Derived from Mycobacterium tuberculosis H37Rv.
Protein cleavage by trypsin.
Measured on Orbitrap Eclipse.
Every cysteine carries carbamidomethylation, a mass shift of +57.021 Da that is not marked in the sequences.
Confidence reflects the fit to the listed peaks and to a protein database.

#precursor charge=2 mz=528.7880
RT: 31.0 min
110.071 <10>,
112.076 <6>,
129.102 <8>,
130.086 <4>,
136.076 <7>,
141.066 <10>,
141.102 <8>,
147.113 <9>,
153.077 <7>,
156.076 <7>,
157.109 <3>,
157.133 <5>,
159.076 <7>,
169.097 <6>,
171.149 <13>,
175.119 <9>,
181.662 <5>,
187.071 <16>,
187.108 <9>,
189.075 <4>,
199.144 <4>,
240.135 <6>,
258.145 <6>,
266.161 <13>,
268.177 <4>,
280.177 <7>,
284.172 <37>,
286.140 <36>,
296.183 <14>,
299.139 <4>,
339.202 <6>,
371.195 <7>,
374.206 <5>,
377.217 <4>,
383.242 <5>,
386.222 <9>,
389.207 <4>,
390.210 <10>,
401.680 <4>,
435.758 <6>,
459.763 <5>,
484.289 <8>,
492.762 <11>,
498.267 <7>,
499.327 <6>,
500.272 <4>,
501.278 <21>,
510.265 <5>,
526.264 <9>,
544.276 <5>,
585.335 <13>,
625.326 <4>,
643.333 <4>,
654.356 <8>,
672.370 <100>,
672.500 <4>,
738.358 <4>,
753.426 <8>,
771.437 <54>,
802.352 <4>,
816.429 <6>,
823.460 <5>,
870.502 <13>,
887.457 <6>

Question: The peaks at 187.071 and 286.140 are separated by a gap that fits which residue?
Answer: gap=99.069; residue=valine (V); residue mass=99.068

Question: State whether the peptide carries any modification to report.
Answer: No modification to report.

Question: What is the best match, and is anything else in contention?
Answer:
#1 ADVVSTTVHK	confident, 99%

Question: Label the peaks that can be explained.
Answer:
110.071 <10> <immonium H>,
112.076 <6> <unknown>,
129.102 <8> <y1-H2O>,
130.086 <4> <y1-NH3>,
136.076 <7> <unknown>,
141.066 <10> <unknown>,
141.102 <8> <unknown>,
147.113 <9> <y1>,
153.077 <7> <unknown>,
156.076 <7> <unknown>,
157.109 <3> <unknown>,
157.133 <5> <unknown>,
159.076 <7> <a2>,
169.097 <6> <internal VS-H2O>,
171.149 <13> <internal VV-CO>,
175.119 <9> <unknown>,
181.662 <5> <unknown>,
187.071 <16> <b2>,
187.108 <9> <internal VS>,
189.075 <4> <unknown>,
199.144 <4> <internal VV>,
240.135 <6> <unknown>,
258.145 <6> <a3>,
266.161 <13> <y2-H2O>,
268.177 <4> <unknown>,
280.177 <7> <unknown>,
284.172 <37> <y2>,
286.140 <36> <b3>,
296.183 <14> <unknown>,
299.139 <4> <unknown>,
339.202 <6> <unknown>,
371.195 <7> <unknown>,
374.206 <5> <unknown>,
377.217 <4> <y7-H2O^2>,
383.242 <5> <y3>,
386.222 <9> <y7^2>,
389.207 <4> <unknown>,
390.210 <10> <unknown>,
401.680 <4> <unknown>,
435.758 <6> <y8^2>,
459.763 <5> <unknown>,
484.289 <8> <y4>,
492.762 <11> <unknown>,
498.267 <7> <unknown>,
499.327 <6> <unknown>,
500.272 <4> <unknown>,
501.278 <21> <unknown>,
510.265 <5> <unknown>,
526.264 <9> <unknown>,
544.276 <5> <unknown>,
585.335 <13> <y5>,
625.326 <4> <unknown>,
643.333 <4> <unknown>,
654.356 <8> <y6-H2O>,
672.370 <100> <y6>,
672.500 <4> <unknown>,
738.358 <4> <unknown>,
753.426 <8> <y7-H2O>,
771.437 <54> <y7>,
802.352 <4> <unknown>,
816.429 <6> <unknown>,
823.460 <5> <unknown>,
870.502 <13> <y8>,
887.457 <6> <unknown>

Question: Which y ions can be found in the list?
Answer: y1, y2, y3, y4, y5, y6, y7 and y8.